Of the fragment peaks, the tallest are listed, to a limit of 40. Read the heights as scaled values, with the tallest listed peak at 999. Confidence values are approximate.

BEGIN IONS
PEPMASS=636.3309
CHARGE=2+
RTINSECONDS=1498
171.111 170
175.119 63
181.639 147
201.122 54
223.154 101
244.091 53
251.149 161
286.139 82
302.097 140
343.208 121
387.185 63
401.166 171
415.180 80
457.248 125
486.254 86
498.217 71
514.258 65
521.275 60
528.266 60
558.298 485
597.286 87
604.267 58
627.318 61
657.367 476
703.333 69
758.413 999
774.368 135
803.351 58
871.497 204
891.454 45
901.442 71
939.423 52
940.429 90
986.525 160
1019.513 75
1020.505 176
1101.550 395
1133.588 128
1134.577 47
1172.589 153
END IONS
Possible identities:
1. VADDLTVTNPAR, probability 99%
Mods: none
Formula: C53H90N16O20
Theoretical neutral mass: 1270.6517 Da
Mass error: -3.5 ppm
Cleavages seen: 10 of 11
Source protein: Enolase 2 (ENO2, P00925)
Termini: one end was not made by the enzyme
Fragment assignments:
171.111,b2
175.119,y1
201.122,internal TV
286.139,b3
302.097,internal ADD
343.208,y3
401.166,b4
415.180,internal ADDL
457.248,y4
558.298,y5
597.286,b6-H2O
657.367,y6
758.413,y7
871.497,y8
986.525,y9
1101.550,y10
1172.589,y11

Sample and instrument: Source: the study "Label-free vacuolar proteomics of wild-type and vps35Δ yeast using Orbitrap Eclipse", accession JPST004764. Species: Saccharomyces cerevisiae. Sample conditions: strain: BY4741; material: isolated vacuoles; genotype: wild type; time: stationary phase. Protease used: trypsin. Acquisition: HCD on Orbitrap Eclipse.